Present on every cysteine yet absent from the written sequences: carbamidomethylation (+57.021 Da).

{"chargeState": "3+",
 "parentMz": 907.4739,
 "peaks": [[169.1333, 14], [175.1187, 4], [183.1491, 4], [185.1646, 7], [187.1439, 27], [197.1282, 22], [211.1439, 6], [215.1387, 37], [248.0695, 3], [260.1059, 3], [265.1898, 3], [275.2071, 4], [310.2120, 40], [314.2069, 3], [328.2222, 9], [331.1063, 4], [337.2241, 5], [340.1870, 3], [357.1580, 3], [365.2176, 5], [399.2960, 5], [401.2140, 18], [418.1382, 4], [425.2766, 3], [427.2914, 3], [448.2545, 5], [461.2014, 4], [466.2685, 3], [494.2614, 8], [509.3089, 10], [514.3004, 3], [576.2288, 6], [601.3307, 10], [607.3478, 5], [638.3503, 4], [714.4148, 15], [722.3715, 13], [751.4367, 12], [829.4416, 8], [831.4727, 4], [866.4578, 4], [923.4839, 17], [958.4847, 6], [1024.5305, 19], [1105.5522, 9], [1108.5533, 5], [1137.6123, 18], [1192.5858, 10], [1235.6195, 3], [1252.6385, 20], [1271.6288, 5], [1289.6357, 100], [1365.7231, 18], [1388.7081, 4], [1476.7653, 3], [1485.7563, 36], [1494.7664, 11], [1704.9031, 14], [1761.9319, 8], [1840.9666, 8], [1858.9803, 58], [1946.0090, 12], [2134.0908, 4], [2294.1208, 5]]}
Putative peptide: LTLVCSTSPGPLELDLTGDLESFKK
P(correct): 0.99
Modifications: only the fixed ones
Elemental formula: C120H198N28O41S
Calculated monoisotopic mass: 2719.3990 Da
Error: +0.3 ppm
Explained intensity: 58%
Source protein: Rho GDP-dissociation inhibitor 1 (Arhgdia, G3GXB0)
Protein positions: 75-99
Measured neutral mass: 2719.400 Da
Residues the ladder does not order: L1-T2, S6-T7, P11-L12, S22-F23
Annotated peaks: PL-CO internal 183.1491, a2 187.1439, b2-H2O 197.1282, PL internal 211.1439, b2 215.1387, CS internal 248.0695, VC internal 260.1059, y2 275.2071, b3-H2O 310.2120, TLV internal 314.2069, b3 328.2222, PLE internal 340.1870, PGPL internal 365.2176, a4 399.2960, b4 427.2914, PGPLE internal 494.2614, y4 509.3089, PGPLEL internal 607.3478, y5 638.3503, y6 751.4367, y7 866.4578, y8 923.4839, y9 1024.5305, y10 1137.6123, y11-NH3 1235.6195, y11 1252.6385, y12 1365.7231, y13-H2O 1476.7653, y13 1494.7664, y15 1704.9031, y16 1761.9319, y17-H2O 1840.9666, y17 1858.9803, y18 1946.0090, y20 2134.0908, y21 2294.1208

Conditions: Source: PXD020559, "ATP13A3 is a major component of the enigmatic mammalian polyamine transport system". Source species: Cricetulus griseus. Conditions of this sample: strain: CHO cells; material: cells; extract: membrane fraction. The enzyme used for digestion was trypsin. The measurements were made on Q Exactive HF. Processing: isotope clusters collapsed and converted to charge 1; other peaks left as measured.